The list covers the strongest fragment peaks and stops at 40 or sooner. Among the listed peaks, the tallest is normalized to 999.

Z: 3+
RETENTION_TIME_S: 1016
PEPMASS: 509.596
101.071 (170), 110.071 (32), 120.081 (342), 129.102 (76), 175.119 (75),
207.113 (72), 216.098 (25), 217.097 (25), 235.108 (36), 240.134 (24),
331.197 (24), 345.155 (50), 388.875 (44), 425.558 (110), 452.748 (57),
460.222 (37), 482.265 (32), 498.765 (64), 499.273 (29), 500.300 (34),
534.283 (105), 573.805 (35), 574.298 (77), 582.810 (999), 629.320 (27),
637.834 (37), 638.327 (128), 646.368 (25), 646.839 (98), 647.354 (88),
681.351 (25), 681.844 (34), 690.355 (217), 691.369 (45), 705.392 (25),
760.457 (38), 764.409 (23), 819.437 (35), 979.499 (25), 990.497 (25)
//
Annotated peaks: {"101.071": "Imm-Q", "120.081": "Imm-F", "175.119": "y1", "207.113": "a2", "216.098": "SQ internal", "217.097": "b2-H2O", "235.108": "b2", "345.155": "b3-H2O", "388.875": "y10 3+", "460.222": "b4", "498.765": "y8 2+", "534.283": "y9 2+", "573.805": "y10-H2O 2+", "574.298": "y10-NH3 2+", "582.810": "y10 2+", "637.834": "y11-H2O 2+", "638.327": "y11-NH3 2+", "646.839": "y11 2+", "681.351": "y12-H2O 2+", "681.844": "y12-NH3 2+", "690.355": "y12 2+", "764.409": "y6-NH3", "979.499": "y8-NH3"}
Putative IDs:
1. FSQPASQYSSLRR (very high)
PTMs: none
Elemental formula: C66H103N21O21
Monoisotopic mass: 1525.7637 Da
Explained intensity: 79%
Cleavages seen: 6 of 12
Source protein: Efflux transporter, RND family, MFP subunit (Amuc_0889, B2UQI7)
Position in protein: 214-226

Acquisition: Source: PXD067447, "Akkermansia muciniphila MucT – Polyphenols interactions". The sample originates from Akkermansia muciniphila ATCC BAA-835. The sample was digested using trypsin. MS2 spectra: HCD, acquired on Orbitrap Exploris 480.